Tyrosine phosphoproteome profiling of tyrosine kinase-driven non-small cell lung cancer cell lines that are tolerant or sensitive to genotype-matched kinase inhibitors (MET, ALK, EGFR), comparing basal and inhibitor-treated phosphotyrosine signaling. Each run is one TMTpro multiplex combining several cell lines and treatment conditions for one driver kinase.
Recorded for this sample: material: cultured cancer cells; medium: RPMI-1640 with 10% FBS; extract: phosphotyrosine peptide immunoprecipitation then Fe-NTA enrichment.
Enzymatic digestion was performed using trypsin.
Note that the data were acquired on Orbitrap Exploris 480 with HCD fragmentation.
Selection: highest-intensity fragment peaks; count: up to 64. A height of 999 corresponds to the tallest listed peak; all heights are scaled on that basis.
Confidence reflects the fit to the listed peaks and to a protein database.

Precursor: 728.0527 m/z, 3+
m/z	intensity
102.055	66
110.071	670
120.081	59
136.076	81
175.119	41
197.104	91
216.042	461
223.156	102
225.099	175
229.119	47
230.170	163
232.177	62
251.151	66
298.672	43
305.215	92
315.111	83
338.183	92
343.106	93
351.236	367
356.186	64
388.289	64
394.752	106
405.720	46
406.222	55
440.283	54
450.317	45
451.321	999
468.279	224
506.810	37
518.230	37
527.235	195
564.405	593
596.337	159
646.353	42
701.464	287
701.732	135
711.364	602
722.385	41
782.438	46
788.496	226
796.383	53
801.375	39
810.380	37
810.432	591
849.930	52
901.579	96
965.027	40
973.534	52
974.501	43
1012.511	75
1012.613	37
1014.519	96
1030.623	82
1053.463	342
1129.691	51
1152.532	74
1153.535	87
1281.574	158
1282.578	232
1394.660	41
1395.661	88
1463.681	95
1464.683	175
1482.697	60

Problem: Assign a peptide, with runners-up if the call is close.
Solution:
#1 [TMTpro]-YQDVY[Phospho]VELSHIK[TMTpro] (99%)

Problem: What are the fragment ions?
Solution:
E immonium 102.055
H immonium 110.071
Y immonium 136.076
internal SH-CO 197.104
Y(ph) immonium 216.042
internal HI-CO 223.156
internal SH 225.099
internal VE 229.119
internal HI 251.151
intact tag 305.215
internal VY[Phospho]-CO 315.111
internal LSH 338.183
internal VY[Phospho] 343.106
y3^2+ 351.236
y4^2+ 394.752
a1 440.283
y1 451.321
b1 468.279
y6-H2O^2+ 506.810
y2 564.405
b2 596.337
y3 701.464
b3 711.364
parent-NH3^3+ 722.385
a4 782.438
y4 788.496
b4 810.432
y5 901.579
y6-H2O 1012.613
y6 1030.623
b5 1053.463
y7 1129.691
b6 1152.532
b6 13C 1153.535
b7 1281.574
b7 13C 1282.578
b8 1394.660
b9-H2O 1463.681